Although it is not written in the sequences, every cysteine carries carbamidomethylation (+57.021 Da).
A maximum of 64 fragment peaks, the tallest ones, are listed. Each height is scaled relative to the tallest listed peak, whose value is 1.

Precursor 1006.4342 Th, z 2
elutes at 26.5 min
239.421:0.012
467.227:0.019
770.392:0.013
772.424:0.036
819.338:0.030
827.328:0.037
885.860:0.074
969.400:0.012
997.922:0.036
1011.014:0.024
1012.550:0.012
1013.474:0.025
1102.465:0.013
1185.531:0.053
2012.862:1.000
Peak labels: y6 = 770.392 | y8 +QD = 1013.474 | y10 +GD = 1185.531 | y14^2 = 885.860 | b7 = 827.328 | y13-18^2 = 819.338 | b5-18 = 467.227 | p-17^2 = 997.922
Suggested sequence: AVADQVY(ph)GDQDMHEVVR
Confidence: 0.90
Molecular formula: C81H127N24O32PS
Precursor mass error: +1.6 ppm
Intensity explained: 21%
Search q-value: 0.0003
Taxon: Homo sapiens
Residues the ladder does not order: A1-A3, D4-Y7, G8-D9, Q10-D11, M12-R17

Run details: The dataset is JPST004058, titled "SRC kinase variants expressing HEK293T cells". The origin of the sample is Homo sapiens. Recorded for this sample: strain: HEK293T; material: cell lysate; extract: TiO2 phosphopeptide enrichment. The proteins underwent trypsin digestion.